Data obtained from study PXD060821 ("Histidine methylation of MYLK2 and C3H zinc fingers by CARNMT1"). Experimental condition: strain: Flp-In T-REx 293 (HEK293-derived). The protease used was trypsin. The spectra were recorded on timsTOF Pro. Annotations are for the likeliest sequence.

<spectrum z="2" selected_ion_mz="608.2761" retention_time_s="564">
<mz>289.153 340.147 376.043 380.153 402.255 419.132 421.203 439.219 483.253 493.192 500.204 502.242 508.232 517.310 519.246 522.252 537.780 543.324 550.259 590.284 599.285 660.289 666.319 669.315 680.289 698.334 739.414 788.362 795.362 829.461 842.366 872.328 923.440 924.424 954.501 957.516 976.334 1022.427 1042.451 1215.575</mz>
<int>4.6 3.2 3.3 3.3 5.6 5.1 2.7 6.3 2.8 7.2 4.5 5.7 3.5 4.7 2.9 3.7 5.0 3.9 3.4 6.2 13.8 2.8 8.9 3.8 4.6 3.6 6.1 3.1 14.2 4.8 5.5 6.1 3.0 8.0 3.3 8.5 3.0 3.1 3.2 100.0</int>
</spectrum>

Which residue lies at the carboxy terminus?
R (arginine).

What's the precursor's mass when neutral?
Computed: 1214.538 Da. Method: (m/z − 1.00728) × 2.

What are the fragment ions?
- 519.25: y_4+
- 666.32: y_5+
- 795.36: y_6+
- 923.44: y_7+
- 421.20: b_3+
- 550.26: b_4+
- 680.29: b_5-NH3+
- 522.25: a_4+
- 599.29: precursor-H2O++

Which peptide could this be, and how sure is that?
YEKEFSQER
Estimated probability: 0.90

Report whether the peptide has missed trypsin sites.
1: after K3.

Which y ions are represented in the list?
y4, y5, y6 and y7.

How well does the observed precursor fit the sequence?
-15.7 ppm, based on a calculated m/z of 608.2857.

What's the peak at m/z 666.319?
The m/z 666.319 peak is y_5+, meaning the last 5 residues (FSQER), charge 1+.